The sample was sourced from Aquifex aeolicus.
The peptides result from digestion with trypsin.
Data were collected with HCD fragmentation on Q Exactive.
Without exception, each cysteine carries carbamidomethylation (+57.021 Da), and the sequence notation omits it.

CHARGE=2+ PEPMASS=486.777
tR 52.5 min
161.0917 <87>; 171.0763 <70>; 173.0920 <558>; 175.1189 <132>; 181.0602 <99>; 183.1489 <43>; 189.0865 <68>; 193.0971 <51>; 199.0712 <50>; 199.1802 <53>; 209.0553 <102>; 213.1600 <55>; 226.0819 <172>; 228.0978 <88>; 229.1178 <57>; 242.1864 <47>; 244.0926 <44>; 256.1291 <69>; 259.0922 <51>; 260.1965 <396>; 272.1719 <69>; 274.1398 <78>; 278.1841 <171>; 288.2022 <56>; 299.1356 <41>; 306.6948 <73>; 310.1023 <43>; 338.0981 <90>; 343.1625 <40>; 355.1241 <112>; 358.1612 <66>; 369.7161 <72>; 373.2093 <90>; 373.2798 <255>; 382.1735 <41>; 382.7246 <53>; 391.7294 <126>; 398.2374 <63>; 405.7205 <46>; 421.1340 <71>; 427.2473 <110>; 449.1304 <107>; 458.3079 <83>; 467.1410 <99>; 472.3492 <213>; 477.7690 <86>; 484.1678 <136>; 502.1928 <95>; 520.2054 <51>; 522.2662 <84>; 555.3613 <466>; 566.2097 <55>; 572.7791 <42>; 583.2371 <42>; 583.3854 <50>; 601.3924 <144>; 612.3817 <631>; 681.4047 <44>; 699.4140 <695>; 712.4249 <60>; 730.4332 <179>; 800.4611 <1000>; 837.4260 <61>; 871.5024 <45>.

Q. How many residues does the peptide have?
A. The peptide has 10 residues.

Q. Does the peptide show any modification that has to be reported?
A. No reportable modification.

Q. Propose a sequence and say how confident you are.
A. TATSGPGLLR (confidence 0.99)

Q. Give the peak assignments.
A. 161.0917 = internal TS-CO; 171.0763 = internal TS-H2O; 173.0920 = b2; 175.1189 = y1; 189.0865 = internal TS; 256.1291 = b3-H2O; 274.1398 = b3; 278.1841 = y5++; 288.2022 = y2; 299.1356 = internal SGPG; 306.6948 = y6++; 343.1625 = b4-H2O; 391.7294 = y8-H2O++; 427.2473 = y9-H2O++; 458.3079 = y4; 477.7690 = precursor-H2O++; 555.3613 = y5; 612.3817 = y6; 681.4047 = y7-H2O; 699.4140 = y7; 800.4611 = y8; 871.5024 = y9